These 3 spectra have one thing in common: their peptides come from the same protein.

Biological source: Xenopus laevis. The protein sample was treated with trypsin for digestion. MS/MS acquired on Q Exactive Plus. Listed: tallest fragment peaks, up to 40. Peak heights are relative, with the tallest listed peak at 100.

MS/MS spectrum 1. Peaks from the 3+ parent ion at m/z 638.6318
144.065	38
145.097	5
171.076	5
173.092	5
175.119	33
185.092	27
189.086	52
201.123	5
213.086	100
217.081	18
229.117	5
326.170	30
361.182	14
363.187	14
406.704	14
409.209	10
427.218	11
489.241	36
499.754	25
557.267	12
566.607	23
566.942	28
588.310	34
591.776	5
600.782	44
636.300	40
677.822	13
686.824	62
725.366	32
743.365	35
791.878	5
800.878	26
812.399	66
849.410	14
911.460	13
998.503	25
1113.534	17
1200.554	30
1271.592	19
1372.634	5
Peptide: DTPDLTASDSVSHVQADR
Reliability: near certain, 99%
Peak annotations:
144.065	38	?
145.097	5	int(TA-28)
171.076	5	?
173.092	5	int(TA)
175.119	33	y1
185.092	27	int(PD-28)
189.086	52	a2
201.123	5	int(DL-28)
213.086	100	int(PD)
217.081	18	b2
229.117	5	int(DL)
326.170	30	int(PDL)
361.182	14	y3
363.187	14	y6(2+)
406.704	14	y7(2+)
409.209	10	?
427.218	11	int(TPDL)
489.241	36	y4
499.754	25	y9(2+)
557.267	12	y10(2+)
566.607	23	y16(3+)
566.942	28	y16(3+) isotope
588.310	34	y5
591.776	5	y11-18(2+)
600.782	44	y11(2+)
636.300	40	y12(2+)
677.822	13	y13-18(2+)
686.824	62	y13(2+)
725.366	32	y6
743.365	35	y14(2+)
791.878	5	y15-18(2+)
800.878	26	y15(2+)
812.399	66	y7
849.410	14	y16(2+)
911.460	13	y8
998.503	25	y9
1113.534	17	y10
1200.554	30	y11
1271.592	19	y12
1372.634	5	y13

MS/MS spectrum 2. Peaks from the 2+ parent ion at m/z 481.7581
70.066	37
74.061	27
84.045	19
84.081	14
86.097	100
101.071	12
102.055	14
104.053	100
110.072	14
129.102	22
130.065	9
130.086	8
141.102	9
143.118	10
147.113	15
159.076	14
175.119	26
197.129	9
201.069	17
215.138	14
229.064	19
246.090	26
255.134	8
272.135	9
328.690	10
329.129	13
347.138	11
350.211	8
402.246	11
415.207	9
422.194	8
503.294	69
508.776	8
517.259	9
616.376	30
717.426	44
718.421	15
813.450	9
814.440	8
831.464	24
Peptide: MNTLTLNR
Reliability: near certain, 99%
Peak annotations:
70.066	37	?
74.061	27	imm(T)
84.045	19	?
84.081	14	?
86.097	100	imm(L/I)
101.071	12	?
102.055	14	?
104.053	100	imm(M)
110.072	14	?
129.102	22	?
130.065	9	?
130.086	8	?
141.102	9	?
143.118	10	?
147.113	15	?
159.076	14	?
175.119	26	y1
197.129	9	int(TL-18)
201.069	17	?
215.138	14	int(TL)
229.064	19	b2-17
246.090	26	b2
255.134	8	?
272.135	9	y2-17
328.690	10	?
329.129	13	b3-18
347.138	11	b3
350.211	8	y6-18(2+)
402.246	11	y3
415.207	9	?
422.194	8	?
503.294	69	y4
508.776	8	?
517.259	9	?
616.376	30	y5
717.426	44	y6
718.421	15	?
813.450	9	y7-18
814.440	8	y7-17
831.464	24	y7

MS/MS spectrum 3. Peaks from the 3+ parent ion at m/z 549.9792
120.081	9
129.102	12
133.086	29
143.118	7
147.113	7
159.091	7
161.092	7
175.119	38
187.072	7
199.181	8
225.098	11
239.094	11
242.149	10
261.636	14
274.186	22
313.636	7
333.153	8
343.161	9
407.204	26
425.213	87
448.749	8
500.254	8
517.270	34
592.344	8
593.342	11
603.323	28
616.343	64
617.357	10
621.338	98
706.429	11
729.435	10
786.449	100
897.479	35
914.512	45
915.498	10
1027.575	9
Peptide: HSSIPVIQGIVNEVR
Reliability: near certain, 99%
Peak annotations:
120.081	9	?
129.102	12	?
133.086	29	?
143.118	7	?
147.113	7	?
159.091	7	?
161.092	7	?
175.119	38	y1
187.072	7	?
199.181	8	?
225.098	11	b2
239.094	11	?
242.149	10	int(IQ)
261.636	14	b5(2+)
274.186	22	y2
313.636	7	?
333.153	8	?
343.161	9	int(VNE)
407.204	26	b4-18
425.213	87	b4
448.749	8	y8-18(2+)
500.254	8	y4-17
517.270	34	y4
592.344	8	?
593.342	11	a6
603.323	28	b6-18
616.343	64	y5
617.357	10	?
621.338	98	b6
706.429	11	?
729.435	10	y6
786.449	100	y7
897.479	35	y8-17
914.512	45	y8
915.498	10	?
1027.575	9	y9

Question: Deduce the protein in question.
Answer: Conserved oligomeric Golgi complex subunit 8 (cog8.L, A0A1L8GKV1).

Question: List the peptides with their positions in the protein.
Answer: MNTLTLNR (125-132), HSSIPVIQGIVNEVR (172-186), DTPDLTASDSVSHVQADR (546-563).

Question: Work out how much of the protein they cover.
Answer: The sequence coverage is 41 of 599 residues, equal to 7%.